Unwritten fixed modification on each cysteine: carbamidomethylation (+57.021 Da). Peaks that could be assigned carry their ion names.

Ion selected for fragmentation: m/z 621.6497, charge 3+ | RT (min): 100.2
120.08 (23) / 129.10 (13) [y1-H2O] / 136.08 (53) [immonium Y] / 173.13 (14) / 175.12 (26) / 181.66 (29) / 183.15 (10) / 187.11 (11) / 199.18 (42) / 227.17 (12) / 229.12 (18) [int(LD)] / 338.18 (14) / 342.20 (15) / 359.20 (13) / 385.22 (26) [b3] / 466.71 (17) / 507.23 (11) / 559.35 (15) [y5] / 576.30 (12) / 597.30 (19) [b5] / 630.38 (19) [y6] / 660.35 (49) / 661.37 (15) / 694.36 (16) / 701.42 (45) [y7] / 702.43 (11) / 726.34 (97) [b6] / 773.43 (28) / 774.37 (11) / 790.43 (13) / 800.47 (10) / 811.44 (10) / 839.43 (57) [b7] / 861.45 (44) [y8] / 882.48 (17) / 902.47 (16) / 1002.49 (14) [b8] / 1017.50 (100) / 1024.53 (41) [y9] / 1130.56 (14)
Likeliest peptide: RLDPDEIYCAALEGIK
Confidence: 99%
Calculated mass: 1861.9244 Da
Matched intensity: 45%
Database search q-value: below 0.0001
Organism: Mycobacterium tuberculosis
Measured neutral mass: 1861.927 Da
Stretches of unproven order: R1-D3, P4-D5, L12-K16
Likely co-fragmented peptide: LLDELGLWER, 2+, precursor 622.34. Ions: y1 175.12, b2 227.17, b3 342.20, y5 660.35, y6 773.43, y7 902.47, y8 1017.50

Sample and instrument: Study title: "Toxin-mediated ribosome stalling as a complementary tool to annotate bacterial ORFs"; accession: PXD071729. Source species: Mycobacterium tuberculosis H37Rv. Protease: trypsin. The data come from Orbitrap Eclipse.